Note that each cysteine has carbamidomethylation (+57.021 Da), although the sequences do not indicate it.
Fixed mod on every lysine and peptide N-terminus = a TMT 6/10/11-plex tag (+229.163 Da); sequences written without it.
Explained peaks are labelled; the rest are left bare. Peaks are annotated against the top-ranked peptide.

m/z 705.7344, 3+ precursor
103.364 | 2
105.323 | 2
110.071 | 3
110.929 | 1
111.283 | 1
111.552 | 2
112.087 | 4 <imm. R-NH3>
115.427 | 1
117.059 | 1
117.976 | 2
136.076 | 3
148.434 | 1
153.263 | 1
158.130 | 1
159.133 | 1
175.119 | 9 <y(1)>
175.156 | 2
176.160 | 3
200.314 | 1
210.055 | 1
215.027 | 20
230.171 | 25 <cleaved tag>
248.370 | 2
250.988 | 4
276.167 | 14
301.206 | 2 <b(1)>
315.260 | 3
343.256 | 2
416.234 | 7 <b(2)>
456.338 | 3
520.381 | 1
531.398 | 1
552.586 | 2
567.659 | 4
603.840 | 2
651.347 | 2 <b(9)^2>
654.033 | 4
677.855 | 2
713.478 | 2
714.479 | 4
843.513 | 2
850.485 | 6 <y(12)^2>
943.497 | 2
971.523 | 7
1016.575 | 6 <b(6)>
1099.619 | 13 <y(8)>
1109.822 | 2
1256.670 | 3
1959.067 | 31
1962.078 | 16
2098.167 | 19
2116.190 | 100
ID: ADAGKDGNNPAKNR [90%]
Theoretical neutral mass: 2114.1801 Da | Precursor error: +0.6 ppm | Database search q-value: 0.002 | Protein: High mobility group nucleosome-binding domain-containing protein 4 (HMGN4, O00479) | Protein positions: 60-73 | Order not shown by the fragments: A3-D6, G7-N9, P10-N13

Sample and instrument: Species sampled: Homo sapiens. The sample: strain: iPSC line with NKX2-1 GFP and SFTPC tdTomato reporters; material: iPSC-derived alveolar epithelial type 2 cells; genotype: doxycycline-inducible KRAS G12D in AAVS1; extract: whole proteome; tmt mix: doxycycline vs vehicle. Protease: trypsin. Acquisition was done on Q Exactive HF-X. Where isotope peaks gave a fragment's charge, it was converted to its singly charged m/z.